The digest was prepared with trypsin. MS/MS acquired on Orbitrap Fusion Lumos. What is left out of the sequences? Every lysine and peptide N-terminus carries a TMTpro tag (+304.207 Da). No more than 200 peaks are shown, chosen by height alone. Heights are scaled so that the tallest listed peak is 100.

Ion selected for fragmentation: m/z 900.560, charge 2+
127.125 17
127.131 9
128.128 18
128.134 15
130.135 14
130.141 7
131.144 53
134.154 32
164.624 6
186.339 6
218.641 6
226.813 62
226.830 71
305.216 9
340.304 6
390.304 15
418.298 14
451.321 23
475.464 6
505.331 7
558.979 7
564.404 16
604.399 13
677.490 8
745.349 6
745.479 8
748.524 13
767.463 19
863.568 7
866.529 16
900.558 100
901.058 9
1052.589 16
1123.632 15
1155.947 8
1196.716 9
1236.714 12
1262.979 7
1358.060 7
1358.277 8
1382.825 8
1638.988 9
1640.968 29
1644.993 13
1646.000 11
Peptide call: ISVYVADALLK 0.99
Elemental formula: C72[13C]14H144N14[15N]4O22; Calculated mass: 1799.1054 Da; Cleavages seen: 9 of 10; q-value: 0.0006; Measured neutral mass: 1799.105 Da; Stretches of unproven order: A6-D7
Identified fragments:
ion	m/z
reporter ion	127.125
reporter ion	127.131
reporter ion	128.128
reporter ion	128.134
reporter ion	130.135
reporter ion	130.141
reporter ion	131.144
reporter ion	134.154
whole tag	305.216
a1	390.304
b1	418.298
y1	451.321
b2	505.331
y2	564.404
b3	604.399
y3	677.490
y4	748.524
b4	767.463
b5	866.529
parent^2	900.558
parent^2 isotope	901.058
b7	1052.589
b8	1123.632
y8	1196.716
b9	1236.714
y10	1382.825